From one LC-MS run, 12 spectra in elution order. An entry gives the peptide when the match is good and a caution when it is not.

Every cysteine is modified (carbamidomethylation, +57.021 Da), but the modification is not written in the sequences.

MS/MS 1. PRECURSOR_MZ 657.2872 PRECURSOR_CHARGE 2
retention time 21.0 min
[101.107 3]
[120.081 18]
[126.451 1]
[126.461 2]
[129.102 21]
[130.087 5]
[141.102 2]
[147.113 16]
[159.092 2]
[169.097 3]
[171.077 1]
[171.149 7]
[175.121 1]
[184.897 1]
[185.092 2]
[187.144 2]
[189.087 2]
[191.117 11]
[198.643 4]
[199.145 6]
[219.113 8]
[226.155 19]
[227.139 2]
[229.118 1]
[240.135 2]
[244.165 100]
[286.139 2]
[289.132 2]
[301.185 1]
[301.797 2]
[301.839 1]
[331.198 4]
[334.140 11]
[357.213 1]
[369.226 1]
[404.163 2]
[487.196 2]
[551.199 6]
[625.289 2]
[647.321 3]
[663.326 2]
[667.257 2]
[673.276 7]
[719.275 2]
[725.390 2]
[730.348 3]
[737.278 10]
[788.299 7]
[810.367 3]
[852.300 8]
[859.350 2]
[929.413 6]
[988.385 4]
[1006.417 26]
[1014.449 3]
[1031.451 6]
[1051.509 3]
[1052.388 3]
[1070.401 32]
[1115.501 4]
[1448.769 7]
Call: FADWM(ox)CKDPK
ID confidence: confident, 99%
Explained intensity: 69%; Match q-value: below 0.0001; Order not fixed by the main ion series: F1-A2, W4-M5, C6-D8
Fragment ions:
101.11 immonium K
120.08 immonium F
129.10 y1-H2O
130.09 y1-NH3
147.11 y1
159.09 immonium W
191.12 a2
219.11 b2
226.16 y2-H2O
227.14 y2-NH3
244.17 y2
289.13 CK internal
334.14 b3
404.16 CKD internal
551.20 M(ox)CKD internal
625.29 p-CH4SO 2+
647.32 y5
667.26 b5
1006.42 b8-CH4SO
1052.39 b8-H2O
1070.40 b8

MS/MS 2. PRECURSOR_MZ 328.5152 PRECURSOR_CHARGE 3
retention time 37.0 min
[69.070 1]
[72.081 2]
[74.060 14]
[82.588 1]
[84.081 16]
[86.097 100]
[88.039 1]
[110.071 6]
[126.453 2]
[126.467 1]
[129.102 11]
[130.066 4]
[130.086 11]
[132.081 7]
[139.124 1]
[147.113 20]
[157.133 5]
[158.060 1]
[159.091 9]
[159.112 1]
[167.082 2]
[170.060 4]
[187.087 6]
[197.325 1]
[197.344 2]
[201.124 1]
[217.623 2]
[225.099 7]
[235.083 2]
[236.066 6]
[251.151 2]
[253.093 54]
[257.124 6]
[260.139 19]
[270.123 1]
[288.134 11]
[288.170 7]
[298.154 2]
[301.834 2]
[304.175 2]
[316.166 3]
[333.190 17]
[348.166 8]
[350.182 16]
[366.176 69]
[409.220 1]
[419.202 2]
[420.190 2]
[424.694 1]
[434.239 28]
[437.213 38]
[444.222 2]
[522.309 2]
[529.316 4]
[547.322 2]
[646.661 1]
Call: DHLALTWK
ID confidence: tentative, 50%
Alternatives: DHLAITWK [tentative, 50%]
The I/L forms fit the peaks equally well.
Fragment ions (top candidate):
74.06 y1 2+
84.08 immonium K-NH3
86.10 immonium L/I
88.04 a1
110.07 immonium H
129.10 y1-H2O
130.09 y1-NH3
147.11 y1
159.09 immonium W
217.62 y3 2+
225.10 a2
235.08 b2-H2O
251.15 HL internal
253.09 b2
260.14 TW-CO internal
270.12 TW-H2O internal
288.13 TW internal
316.17 y2-NH3
333.19 y2
348.17 b3-H2O
366.18 b3
409.22 a4
419.20 b4-H2O
434.24 y3
437.21 b4
529.32 y4-H2O
547.32 y4

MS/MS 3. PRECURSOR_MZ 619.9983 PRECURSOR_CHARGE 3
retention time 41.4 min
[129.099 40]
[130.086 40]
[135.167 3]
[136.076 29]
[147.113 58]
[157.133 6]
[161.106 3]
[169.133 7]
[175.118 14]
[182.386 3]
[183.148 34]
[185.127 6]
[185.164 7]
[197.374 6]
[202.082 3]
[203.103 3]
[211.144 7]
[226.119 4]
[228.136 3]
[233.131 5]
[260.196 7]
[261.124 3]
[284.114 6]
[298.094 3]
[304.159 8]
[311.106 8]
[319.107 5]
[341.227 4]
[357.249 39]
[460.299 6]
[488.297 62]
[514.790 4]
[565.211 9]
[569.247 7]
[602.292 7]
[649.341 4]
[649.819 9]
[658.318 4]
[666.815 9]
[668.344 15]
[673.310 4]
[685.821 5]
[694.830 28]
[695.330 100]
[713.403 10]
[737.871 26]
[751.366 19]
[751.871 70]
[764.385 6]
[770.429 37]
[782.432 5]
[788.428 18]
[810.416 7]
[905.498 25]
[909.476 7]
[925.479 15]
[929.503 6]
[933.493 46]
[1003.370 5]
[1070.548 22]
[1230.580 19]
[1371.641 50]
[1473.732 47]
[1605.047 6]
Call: RALFPQGYHCTGLPIK
ID confidence: confident, 99%
Explained intensity: 56%; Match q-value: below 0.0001; Order not fixed by the main ion series: R1-L3, P5-Q6, T11-G12
Fragment ions:
130.09 y1-NH3
136.08 immonium Y
147.11 y1
157.13 AL-CO internal
183.15 LP-CO internal
185.13 AL internal
211.14 LP internal
226.12 PQ internal
260.20 y2
298.09 HC internal
319.11 CTG internal
341.23 b3
357.25 y3
460.30 a4
488.30 b4
685.82 b12-H2O 2+
694.83 b12 2+
713.40 b6
751.37 b13 2+
770.43 b7
788.43 y7
905.50 a8
925.48 y8
933.49 b8
1070.55 b9
1230.58 b10
1371.64 b12-NH3

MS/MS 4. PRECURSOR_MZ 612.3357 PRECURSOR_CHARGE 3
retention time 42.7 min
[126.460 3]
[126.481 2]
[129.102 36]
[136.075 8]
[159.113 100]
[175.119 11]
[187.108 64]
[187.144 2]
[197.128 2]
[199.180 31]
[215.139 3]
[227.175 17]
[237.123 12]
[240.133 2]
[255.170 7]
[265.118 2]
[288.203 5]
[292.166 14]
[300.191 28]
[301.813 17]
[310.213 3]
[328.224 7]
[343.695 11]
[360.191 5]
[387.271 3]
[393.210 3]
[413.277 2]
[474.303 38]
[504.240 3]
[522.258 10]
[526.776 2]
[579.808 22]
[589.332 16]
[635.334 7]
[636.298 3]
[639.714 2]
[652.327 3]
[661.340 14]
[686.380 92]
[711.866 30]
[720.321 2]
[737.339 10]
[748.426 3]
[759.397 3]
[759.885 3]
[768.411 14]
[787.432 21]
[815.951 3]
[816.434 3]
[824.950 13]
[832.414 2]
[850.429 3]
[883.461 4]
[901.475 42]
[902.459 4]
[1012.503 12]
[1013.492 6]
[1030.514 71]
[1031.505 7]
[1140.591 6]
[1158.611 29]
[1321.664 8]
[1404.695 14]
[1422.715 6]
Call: SVIITYKENTPDSVIR
ID confidence: confident, 99%
Explained intensity: 87%; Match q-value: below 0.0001; Order not fixed by the main ion series: S1-V2
Fragment ions:
136.08 immonium Y
159.11 a2
175.12 y1
187.11 b2
187.14 IT-CO internal
197.13 IT-H2O internal
199.18 II-CO internal
215.14 IT internal
227.18 II internal
237.12 TY-CO internal
265.12 TY internal
288.20 y2
292.17 YK internal
300.19 b3
310.21 IIT-H2O internal
328.22 IIT internal
343.70 y6 2+
387.27 y3
393.21 TYK internal
413.28 b4
474.30 y4
522.26 TYKE internal
579.81 y10 2+
589.33 y5
652.33 y11-H2O 2+
661.34 y11 2+
686.38 y6
711.87 y12 2+
759.40 y13-H2O 2+
759.89 y13-NH3 2+
768.41 y13 2+
787.43 y7
815.95 y14-H2O 2+
816.43 y14-NH3 2+
824.95 y14 2+
883.46 y8-H2O
901.48 y8
1012.50 y9-H2O
1013.49 y9-NH3
1030.51 y9
1140.59 y10-H2O
1158.61 y10
1321.66 y11
1404.70 y12-H2O
1422.72 y12

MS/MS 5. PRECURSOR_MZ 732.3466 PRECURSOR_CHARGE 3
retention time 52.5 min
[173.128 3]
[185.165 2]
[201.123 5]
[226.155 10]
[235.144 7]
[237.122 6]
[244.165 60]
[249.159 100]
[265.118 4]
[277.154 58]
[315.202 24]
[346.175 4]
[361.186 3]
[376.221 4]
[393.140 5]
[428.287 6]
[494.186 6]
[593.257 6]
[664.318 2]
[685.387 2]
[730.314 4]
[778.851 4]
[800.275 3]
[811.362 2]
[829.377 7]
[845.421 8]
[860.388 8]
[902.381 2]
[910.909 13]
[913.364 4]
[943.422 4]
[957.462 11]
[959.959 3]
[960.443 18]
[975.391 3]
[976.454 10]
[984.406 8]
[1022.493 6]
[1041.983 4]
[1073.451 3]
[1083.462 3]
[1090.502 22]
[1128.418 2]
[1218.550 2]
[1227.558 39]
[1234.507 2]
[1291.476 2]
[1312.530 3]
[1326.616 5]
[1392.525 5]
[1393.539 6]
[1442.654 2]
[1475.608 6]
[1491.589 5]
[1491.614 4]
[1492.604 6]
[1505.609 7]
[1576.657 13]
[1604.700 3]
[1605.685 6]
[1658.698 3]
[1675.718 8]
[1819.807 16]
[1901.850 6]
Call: LYVTYNDVHNMCQEIAPK
ID confidence: confident, 99%
Explained intensity: 65%; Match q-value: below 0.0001; Order not fixed by the main ion series: L1-Y2, T4-D7, Q13-E14, P17-K18
Fragment ions:
173.13 VT-CO internal
201.12 VT internal
226.16 y2-H2O
237.12 TY-CO internal
244.17 y2
249.16 a2
265.12 TY internal
277.15 b2
315.20 y3
376.22 b3
393.14 YND internal
428.29 y4
494.19 TYND internal
685.39 y6
845.42 y7
976.45 y8
1090.50 y9
1227.56 y10
1326.62 y11
1819.81 y15
1901.85 y16-NH3

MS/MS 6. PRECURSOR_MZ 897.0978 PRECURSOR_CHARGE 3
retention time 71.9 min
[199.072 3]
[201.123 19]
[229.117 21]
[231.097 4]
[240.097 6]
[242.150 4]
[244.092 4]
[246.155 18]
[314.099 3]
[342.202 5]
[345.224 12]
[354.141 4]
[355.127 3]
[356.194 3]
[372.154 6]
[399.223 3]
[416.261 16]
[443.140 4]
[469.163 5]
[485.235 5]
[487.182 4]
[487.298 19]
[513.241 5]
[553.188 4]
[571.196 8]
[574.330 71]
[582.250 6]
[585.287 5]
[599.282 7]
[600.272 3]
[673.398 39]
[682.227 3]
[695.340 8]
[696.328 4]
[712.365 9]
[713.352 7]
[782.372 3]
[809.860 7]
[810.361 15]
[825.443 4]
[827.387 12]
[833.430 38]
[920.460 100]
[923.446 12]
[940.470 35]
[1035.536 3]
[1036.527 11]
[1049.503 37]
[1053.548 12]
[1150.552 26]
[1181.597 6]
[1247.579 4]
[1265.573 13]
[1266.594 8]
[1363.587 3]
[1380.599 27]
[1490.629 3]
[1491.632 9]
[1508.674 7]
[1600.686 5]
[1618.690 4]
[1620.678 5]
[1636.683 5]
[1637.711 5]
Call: DLLGGEQNLIQQDDTESCVSAAVAR
ID confidence: confident, 99%
Explained intensity: 81%; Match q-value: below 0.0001; Order not fixed by the main ion series: D1-L2, G5-E6, Q7-N8, A24-R25
Fragment ions:
201.12 a2
229.12 b2
231.10 TE internal
242.15 IQ internal
244.09 QD internal
246.16 y2
342.20 b3
345.22 y3
356.19 QNL internal
399.22 b4
416.26 y4
485.24 EQNL internal
487.30 y5
574.33 y6
585.29 b6
673.40 y7
695.34 b7-H2O
809.86 y15-H2O 2+
810.36 b8-NH3
827.39 b8
833.43 y8
920.46 y9
923.45 b9-NH3
940.47 b9
1035.54 b10-H2O
1036.53 b10-NH3
1049.50 y10
1053.55 b10
1150.55 y11
1265.57 y12
1363.59 y13-NH3
1380.60 y13
1491.63 y14-NH3
1508.67 y14

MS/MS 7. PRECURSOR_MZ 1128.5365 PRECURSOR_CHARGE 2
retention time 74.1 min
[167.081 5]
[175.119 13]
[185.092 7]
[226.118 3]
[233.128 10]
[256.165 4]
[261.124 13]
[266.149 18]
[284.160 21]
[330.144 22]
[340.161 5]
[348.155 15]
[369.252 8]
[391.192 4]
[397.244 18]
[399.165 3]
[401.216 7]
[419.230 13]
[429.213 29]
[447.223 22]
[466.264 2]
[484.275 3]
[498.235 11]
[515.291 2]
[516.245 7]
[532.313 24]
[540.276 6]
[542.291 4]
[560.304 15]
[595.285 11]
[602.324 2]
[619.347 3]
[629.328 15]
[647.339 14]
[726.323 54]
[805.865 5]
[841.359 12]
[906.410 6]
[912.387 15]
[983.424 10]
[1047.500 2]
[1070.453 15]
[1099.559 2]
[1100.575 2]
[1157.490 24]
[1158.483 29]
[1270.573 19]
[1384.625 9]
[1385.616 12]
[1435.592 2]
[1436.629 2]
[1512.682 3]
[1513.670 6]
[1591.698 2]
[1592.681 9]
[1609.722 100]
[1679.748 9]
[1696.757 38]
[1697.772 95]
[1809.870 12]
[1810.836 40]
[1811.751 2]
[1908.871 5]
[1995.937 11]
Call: YPSVISPQNLSSAADMGFTDR
ID confidence: confident, 99%
Explained intensity: 72%; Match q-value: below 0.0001; Order not fixed by the main ion series: Y1-P2, G17-F18, T19-D20
Fragment ions:
167.08 PS-H2O internal
175.12 y1
185.09 PS internal
226.12 PQ internal
233.13 a2
261.12 b2
266.15 PSV-H2O internal
284.16 PSV internal
330.14 b3-H2O
340.16 PQN internal
348.16 b3
391.19 y3
397.24 PSVI internal
419.23 a4
429.21 b4-H2O
447.22 b4
484.28 PSVIS internal
532.31 a5
540.28 PQNLS internal
542.29 b5-H2O
560.30 b5
595.29 y5
619.35 a6
629.33 b6-H2O
647.34 b6
726.32 y6
841.36 y7
912.39 y8
983.42 y9
1070.45 y10
1099.56 b10
1157.49 y11
1270.57 y12
1384.63 y13
1512.68 y14
1591.70 y15-H2O
1592.68 y15-NH3
1609.72 y15
1679.75 y16-NH3
1696.76 y16
1809.87 y17
1995.94 y19

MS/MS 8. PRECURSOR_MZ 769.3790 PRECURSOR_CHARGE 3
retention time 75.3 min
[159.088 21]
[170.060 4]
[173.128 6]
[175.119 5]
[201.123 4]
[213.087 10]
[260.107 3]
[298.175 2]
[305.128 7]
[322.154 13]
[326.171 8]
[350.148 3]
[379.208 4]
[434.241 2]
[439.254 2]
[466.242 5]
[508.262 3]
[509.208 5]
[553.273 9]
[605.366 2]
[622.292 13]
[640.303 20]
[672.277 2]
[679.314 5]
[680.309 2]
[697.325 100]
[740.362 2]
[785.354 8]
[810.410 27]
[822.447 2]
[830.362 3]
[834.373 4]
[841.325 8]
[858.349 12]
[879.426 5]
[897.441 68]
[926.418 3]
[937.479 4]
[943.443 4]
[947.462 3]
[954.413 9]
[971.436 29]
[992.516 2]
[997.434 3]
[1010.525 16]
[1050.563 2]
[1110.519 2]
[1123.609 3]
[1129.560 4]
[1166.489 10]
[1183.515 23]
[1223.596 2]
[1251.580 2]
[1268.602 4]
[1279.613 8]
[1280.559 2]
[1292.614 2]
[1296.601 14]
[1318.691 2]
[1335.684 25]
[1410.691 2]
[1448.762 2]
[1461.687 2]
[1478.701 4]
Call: WYNEQHIPDILSLGSSSGFR
ID confidence: confident, 99%
Explained intensity: 82%; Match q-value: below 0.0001; Order not fixed by the main ion series: W1-Y2, N3-H6, P8-D9, G18-F19
Fragment ions:
173.13 LS-CO internal
175.12 y1
201.12 LS internal
213.09 PD internal
322.15 a2
326.17 IPD internal
350.15 b2
379.21 y3
439.25 IPDI internal
466.24 y4
509.21 NEQH internal
553.27 y5
622.29 y6-H2O
640.30 y6
679.31 y7-H2O
697.33 y7
810.41 y8
830.36 a6
841.33 b6-NH3
858.35 b6
879.43 y9-H2O
897.44 y9
943.44 a7
954.41 b7-NH3
971.44 b7
992.52 y10-H2O
1010.53 y10
1123.61 y11
1166.49 b9-NH3
1183.52 b9
1268.60 a10
1296.60 b10
1335.68 y13
1448.76 y14
1478.70 b12-H2O
Probably co-isolated: MQDNLDFLQWTK [z=2] - b2 260.11, y3 434.24, y6 822.45, y7 937.48, y8 1050.56

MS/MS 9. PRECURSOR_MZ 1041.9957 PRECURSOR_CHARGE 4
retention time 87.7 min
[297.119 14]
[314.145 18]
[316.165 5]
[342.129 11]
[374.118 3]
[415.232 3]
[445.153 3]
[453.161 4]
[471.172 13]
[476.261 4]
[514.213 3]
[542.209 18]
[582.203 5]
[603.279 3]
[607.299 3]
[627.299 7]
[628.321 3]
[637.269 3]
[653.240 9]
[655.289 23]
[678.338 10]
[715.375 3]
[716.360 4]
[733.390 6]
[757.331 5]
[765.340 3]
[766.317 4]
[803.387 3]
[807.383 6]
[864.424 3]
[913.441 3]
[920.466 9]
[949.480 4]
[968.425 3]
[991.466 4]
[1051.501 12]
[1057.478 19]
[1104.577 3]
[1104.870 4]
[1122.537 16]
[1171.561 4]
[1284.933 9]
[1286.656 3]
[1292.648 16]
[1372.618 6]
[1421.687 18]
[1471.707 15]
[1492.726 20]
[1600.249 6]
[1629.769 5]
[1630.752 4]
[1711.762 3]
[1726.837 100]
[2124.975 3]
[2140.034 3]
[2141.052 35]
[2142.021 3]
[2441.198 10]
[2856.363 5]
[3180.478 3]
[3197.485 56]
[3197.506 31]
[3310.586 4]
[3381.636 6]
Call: GQQPDEEALPEDESAKSNVPAFVPHAEGLAMLEAMGFPR
ID confidence: confident, 99%
Explained intensity: 67%; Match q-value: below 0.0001; Order not fixed by the main ion series: G1-Q3, P4-E7, P10-D12, E13-K16, S17-V19, P20-F22, G28-L29, G36-R39
Fragment ions:
297.12 b3-NH3
314.15 b3
316.17 PAF internal
342.13 PDE internal
374.12 DEE internal
415.23 VPAF internal
445.15 DEEA internal
471.17 PDEE internal
476.26 y4
542.21 PDEEA internal
607.30 y5
655.29 PDEEAL internal
678.34 y6
807.38 y7
913.44 y17 2+
920.47 y8
968.43 b9
1051.50 y9
1122.54 y10
1292.65 y12
1372.62 b26 2+
1421.69 y13
1492.73 y14
1629.77 y15
1726.84 y16
2141.05 y20
2441.20 y23
2856.36 y27
3180.48 y30-NH3
3197.51 y30
3310.59 y31
3381.64 y32

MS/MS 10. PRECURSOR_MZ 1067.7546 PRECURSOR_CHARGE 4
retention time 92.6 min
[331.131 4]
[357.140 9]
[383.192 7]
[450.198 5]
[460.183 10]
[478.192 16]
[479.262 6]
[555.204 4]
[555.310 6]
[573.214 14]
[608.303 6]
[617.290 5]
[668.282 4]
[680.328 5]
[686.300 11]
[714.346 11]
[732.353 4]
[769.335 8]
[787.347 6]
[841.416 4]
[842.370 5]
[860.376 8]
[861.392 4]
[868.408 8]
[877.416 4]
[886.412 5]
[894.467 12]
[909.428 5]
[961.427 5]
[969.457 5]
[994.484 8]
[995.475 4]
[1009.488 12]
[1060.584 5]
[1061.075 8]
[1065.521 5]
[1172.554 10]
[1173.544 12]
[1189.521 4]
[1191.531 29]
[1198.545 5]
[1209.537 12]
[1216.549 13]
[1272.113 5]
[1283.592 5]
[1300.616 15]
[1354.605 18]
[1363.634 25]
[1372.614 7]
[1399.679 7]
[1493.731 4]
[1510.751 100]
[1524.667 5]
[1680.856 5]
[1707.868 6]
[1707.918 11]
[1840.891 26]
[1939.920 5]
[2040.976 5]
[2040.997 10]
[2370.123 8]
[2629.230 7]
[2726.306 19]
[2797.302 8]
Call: AGDSFPEGVTFTYVAPSGDTDLTVCGLPIQYDASKEFANK
ID confidence: confident, 99%
Explained intensity: 71%; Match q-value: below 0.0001; Order not fixed by the main ion series: G2-S4, P6-V9, F11-T12, S17-D19, T20-L22, G26-L27, P28-I29, A33-K35, F37-K40
Fragment ions:
331.13 b4
357.14 PSGD internal
383.19 PEGV internal
450.20 a5
460.18 b5-H2O
478.19 b5
479.26 y4
573.21 PSGDTD internal
608.30 y5
617.29 PIQYD internal
842.37 b9-H2O
860.38 b9
894.47 y8
909.43 y25 3+
961.43 b10
1009.49 y9
1172.55 y10
1191.53 b12-H2O
1209.54 b12
1283.59 y11-NH3
1300.62 y11
1354.61 b13-H2O
1363.63 y25 2+
1372.61 b13
1399.68 y39 3+
1493.73 y13-NH3
1510.75 y13
1680.86 y15
1840.89 y16
1939.92 y17
2041.00 y18
2370.12 y21
2629.23 y24
2726.31 y25
2797.30 y26

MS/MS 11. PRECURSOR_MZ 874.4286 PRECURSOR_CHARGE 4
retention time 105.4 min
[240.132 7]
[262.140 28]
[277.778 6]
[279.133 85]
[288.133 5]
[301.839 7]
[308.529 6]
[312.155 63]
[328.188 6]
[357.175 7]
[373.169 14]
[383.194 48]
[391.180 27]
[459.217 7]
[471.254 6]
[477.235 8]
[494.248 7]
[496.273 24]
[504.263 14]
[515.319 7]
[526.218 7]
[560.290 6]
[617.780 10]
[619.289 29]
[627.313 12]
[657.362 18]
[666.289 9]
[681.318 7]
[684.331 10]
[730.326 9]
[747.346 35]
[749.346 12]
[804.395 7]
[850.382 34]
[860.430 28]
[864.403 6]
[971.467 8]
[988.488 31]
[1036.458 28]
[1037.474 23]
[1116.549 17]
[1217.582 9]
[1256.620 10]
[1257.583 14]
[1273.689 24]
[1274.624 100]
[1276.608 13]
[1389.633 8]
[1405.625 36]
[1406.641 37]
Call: DGKLGDYTWVGTLGMPVDALMGTQQLQDIEDK
ID confidence: fairly confident, 90%
Explained intensity: 58%; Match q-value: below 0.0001; Order not fixed by the main ion series: D1-G5, D6-Y7, V10-M21, D31-K32
Fragment ions:
262.14 y2
288.13 TW internal
312.16 PVD internal
357.18 LQD internal
373.17 y3-H2O
391.18 y3
471.25 b5
496.27 PVDAL internal
504.26 y4
619.29 y5
627.31 PVDALM internal
730.33 y6-NH3
747.35 y6
749.35 b7
850.38 b8
860.43 y7
971.47 y8-NH3
988.49 y8
1036.46 b9
1116.55 y9
1217.58 y10
1256.62 y11-H2O
1257.58 y11-NH3
1274.62 y11

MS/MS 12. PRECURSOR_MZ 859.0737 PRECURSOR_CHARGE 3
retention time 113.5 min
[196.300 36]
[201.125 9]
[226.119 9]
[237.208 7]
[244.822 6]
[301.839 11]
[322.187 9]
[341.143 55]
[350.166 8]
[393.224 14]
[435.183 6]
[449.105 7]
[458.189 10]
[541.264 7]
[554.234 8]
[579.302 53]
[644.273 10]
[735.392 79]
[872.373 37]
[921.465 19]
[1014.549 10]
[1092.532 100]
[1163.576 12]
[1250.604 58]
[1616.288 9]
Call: WDLNDLDPQDISAGNWGVWAFR
ID confidence: fairly confident, 90%
Explained intensity: 82%; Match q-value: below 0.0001; Order not fixed by the main ion series: W1-D5, L6-D7, P8-I11, G14-N15, G17-V18, F21-R22
Fragment ions:
201.13 IS internal
226.12 PQ internal
322.19 y2
341.14 DPQ internal
393.22 y3
458.19 DLND internal
541.26 PQDIS internal
579.30 y4
644.27 b5
735.39 y6
872.37 b7
921.47 y7
1092.53 y9
1163.58 y10
1250.60 y11

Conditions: Source species: Sordaria macrospora. The sample: strain: R19027 (wild type); genotype: wild type; genome: PRJNA391581; material: mycelium; time: 7 days; medium: BMM liquid medium; method: trypsin digestion, pH 8. Protease for the digest: trypsin.